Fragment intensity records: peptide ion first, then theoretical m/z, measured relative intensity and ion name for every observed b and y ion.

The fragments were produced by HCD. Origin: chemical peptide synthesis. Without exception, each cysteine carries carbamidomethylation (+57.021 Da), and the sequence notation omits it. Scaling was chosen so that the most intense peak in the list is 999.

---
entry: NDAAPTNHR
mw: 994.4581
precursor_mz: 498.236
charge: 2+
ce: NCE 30
mzs: [175.119, 230.077, 301.114, 312.178, 312.664, 348.183, 372.151, 383.701, 441.215, 527.268, 624.321, 695.358, 766.395, 881.422]
intensities: [80, 390, 480, 10, 240, 50, 90, 40, 10, 30, 999, 290, 210, 40]
ion: ["y1", "b2", "b3", "y2", "y5^2", "y6^2", "b4", "y7^2", "y8^2", "y4", "y5", "y6", "y7", "y8"]

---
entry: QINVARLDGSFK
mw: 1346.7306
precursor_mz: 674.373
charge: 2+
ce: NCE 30
mzs: [147.113, 242.150, 294.181, 356.193, 381.213, 438.235, 455.261, 553.262, 553.801, 601.320, 610.343, 666.346, 682.399, 795.484, 822.447, 893.484, 910.510, 967.532, 992.552, 1054.564, 1106.595, 1201.632, 1219.679]
intensities: [349, 144, 217, 72, 48, 505, 24, 24, 132, 72, 108, 999, 24, 24, 48, 361, 373, 24, 96, 169, 578, 229, 60]
ion: ["y1", "b2", "y2", "b3", "y3", "y4", "b4", "y5", "y10^2", "b11^2", "y11^2", "y6", "b6", "b7", "y7", "y8", "b8", "b9", "y9", "b10", "y10", "b11", "y11"]

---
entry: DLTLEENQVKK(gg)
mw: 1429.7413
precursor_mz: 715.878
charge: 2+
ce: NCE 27
mzs: [229.118, 261.156, 330.166, 389.251, 443.250, 488.319, 494.757, 551.299, 572.293, 601.822, 616.378, 658.364, 701.335, 730.421, 815.378, 859.463, 943.437, 988.506, 1042.505, 1101.590, 1170.600, 1202.638]
intensities: [569, 559, 939, 869, 160, 340, 80, 250, 200, 679, 170, 60, 90, 470, 40, 679, 110, 999, 120, 470, 20, 250]
ion: ["b2", "y1", "b3", "y2", "b4", "y3", "y7^2", "y8^2", "b5", "y9^2", "y4", "y10^2", "b6", "y5", "b7", "y6", "b8", "y7", "b9", "y8", "b10", "y9"]

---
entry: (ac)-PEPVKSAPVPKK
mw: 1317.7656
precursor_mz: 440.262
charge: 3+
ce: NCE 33
mzs: [147.113, 186.634, 269.113, 275.208, 284.694, 366.166, 372.261, 427.777, 471.329, 477.311, 525.837, 568.382, 590.358, 593.329, 639.419, 680.361, 726.451, 751.398, 854.546, 953.614]
intensities: [130, 30, 110, 110, 70, 40, 999, 70, 70, 30, 200, 200, 20, 10, 60, 100, 230, 150, 210, 40]
ion: ["y1", "y3^2", "b2", "y2", "y5^2", "b3", "y3", "y8^2", "y4", "y9^2", "y10^2", "y5", "y11^2", "b5", "y6", "b6", "y7", "b7", "y8", "y9"]

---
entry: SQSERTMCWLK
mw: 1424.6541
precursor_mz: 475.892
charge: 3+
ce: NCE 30
mzs: [147.113, 216.098, 260.197, 446.276, 497.752, 562.273, 605.789, 669.818, 737.347, 838.395]
intensities: [130, 140, 70, 20, 40, 70, 999, 70, 20, 10]
ion: ["y1", "b2", "y2", "y3", "y7^2", "y8^2", "y9^2", "y10^2", "y5", "y6"]

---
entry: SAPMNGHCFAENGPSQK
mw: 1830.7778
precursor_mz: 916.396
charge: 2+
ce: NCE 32
mzs: [147.113, 256.129, 275.171, 459.256, 516.278, 630.321, 637.783, 723.315, 759.363, 830.400, 837.362, 977.469, 1137.499, 1274.558, 1331.580]
intensities: [100, 120, 100, 120, 260, 200, 80, 160, 120, 130, 999, 250, 190, 140, 160]
ion: ["y1", "b3", "y2", "y4", "y5", "y6", "y11^2", "y13^2", "y7", "y8", "y15^2", "y9", "y10", "y11", "y12"]